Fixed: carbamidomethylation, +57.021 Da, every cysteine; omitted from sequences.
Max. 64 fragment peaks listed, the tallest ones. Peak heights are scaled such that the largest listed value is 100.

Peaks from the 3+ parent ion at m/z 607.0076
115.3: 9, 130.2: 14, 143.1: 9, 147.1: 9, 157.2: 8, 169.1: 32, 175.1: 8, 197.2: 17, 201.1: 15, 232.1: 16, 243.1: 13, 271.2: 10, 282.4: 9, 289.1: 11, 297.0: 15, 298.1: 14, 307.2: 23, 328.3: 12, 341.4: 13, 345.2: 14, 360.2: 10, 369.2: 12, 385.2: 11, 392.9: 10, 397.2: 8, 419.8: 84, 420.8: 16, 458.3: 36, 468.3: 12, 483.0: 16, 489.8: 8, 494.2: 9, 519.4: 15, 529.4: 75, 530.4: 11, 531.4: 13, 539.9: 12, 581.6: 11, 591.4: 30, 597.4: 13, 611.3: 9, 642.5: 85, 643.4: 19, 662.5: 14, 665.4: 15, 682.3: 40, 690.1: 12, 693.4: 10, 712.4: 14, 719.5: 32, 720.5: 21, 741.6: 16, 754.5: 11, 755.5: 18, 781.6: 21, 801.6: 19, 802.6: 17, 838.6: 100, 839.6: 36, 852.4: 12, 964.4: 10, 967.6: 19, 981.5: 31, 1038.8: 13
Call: AAQNPEAVAEPVLALLGR
Estimated confidence: 99%
Other contenders: nothing close
PTMs: none; Chemical formula: C80H135N23O25; Error: +0.6 ppm; Matched intensity: 56%; Bond coverage: 15 of 17; Source protein: Zinc chelation protein SecC (TK0001_4362, A0A2N9AUE2); Protein positions: 23-40; Precursor neutral mass: 1818.001 Da
Assignments: 143.1: b2; 175.1: y1; 232.1: y2; 243.1: a3; 271.2: b3; 345.2: y3; 385.2: b4; 419.8: y8++; 458.3: y4; 529.4: y5; 530.4: y5 isotope; 539.9: b11++; 611.3: b6; 642.5: y6; 643.4: y6 isotope; 665.4: b7-NH3; 682.3: b7; 741.6: y7; 781.6: b8; 838.6: y8; 839.6: y8 isotope; 852.4: b9; 967.6: y9; 981.5: b10; 1038.8: y10

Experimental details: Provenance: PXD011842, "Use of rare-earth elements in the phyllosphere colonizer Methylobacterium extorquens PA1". Organism(s): Methylorubrum extorquens PA1. The digest was prepared with trypsin. The spectra come from Orbitrap Fusion, and fragmentation was by HCD. Fragment m/z values are accurate only to about 0.5.